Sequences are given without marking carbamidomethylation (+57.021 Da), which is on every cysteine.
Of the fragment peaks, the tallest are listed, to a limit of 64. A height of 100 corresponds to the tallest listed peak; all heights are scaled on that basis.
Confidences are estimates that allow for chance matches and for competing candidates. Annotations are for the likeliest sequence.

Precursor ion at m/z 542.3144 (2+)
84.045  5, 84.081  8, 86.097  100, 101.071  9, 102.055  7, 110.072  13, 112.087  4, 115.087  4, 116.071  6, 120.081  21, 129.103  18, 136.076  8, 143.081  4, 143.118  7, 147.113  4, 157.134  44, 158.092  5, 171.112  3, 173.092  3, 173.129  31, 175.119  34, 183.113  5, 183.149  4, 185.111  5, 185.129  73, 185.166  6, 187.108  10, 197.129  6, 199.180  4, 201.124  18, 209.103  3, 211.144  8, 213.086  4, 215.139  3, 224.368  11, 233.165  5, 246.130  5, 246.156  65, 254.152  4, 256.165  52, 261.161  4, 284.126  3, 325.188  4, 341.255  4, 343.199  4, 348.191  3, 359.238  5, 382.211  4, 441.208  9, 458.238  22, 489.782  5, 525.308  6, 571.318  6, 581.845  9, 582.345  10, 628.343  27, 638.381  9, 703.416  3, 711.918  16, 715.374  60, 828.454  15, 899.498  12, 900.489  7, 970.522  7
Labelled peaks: 175.12 = y1 +R; 246.16 = y2 +A; 458.24 = y4 +PD; 571.32 = y5 +I; 628.34 = y6 +G; 715.37 = y7 +S; 828.45 = y8 +L; 899.50 = y9 +A; 970.52 = y10 +A; 185.13 = b2 +IA; 256.17 = b3 +A; 158.09 = y1-NH3; 441.21 = y4-NH3; 157.13 = a2; 115.09 = internal-AA-CO; 143.08 = internal-AA; 143.12 = internal-GI-CO; 171.11 = internal-GI; 173.13 = internal-LS-CO; 183.11 = internal-LS-H2O; 183.15 = internal-IP-CO; 201.12 = internal-LS; 211.14 = internal-IP; 213.09 = internal-PD; 284.13 = internal-PDA; 343.20 = internal-AALS; 86.10 = imm L/I; 112.09 = imm R-NH3
Sequence: IAALSGIPDAR
Assignment confidence: 0.99
Bond coverage: 9 of 10; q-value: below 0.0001; Protein: alanine--glyoxylate transaminase (OGH68_30780, A0ABY6IHV4)

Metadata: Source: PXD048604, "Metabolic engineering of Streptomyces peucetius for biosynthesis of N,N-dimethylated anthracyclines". This sample is of Streptomyces peucetius subsp. caesius origin. Proteolysis was carried out with trypsin. Fragmentation by HCD; spectra measured on Q Exactive HF.